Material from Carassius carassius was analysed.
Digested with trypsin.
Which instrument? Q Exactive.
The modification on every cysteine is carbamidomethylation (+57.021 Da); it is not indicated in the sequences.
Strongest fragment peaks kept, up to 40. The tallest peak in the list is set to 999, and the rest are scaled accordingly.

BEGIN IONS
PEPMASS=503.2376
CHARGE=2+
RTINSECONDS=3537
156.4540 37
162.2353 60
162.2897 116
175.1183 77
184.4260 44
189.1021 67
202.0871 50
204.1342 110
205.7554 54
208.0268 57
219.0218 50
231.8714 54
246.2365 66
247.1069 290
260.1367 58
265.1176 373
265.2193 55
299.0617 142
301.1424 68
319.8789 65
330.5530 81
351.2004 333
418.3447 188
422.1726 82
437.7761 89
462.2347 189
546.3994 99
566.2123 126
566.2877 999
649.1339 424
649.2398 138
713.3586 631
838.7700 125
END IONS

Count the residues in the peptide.
Residue count: 8.

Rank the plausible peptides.
EYFSQFGK
Reliability: fairly confident

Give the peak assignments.
y2 at 204.1342, y3 at 351.2004, y5 at 566.2877, y6 at 713.3586, y4-17 at 462.2347, b3-18 at 422.1726, a2 at 265.1176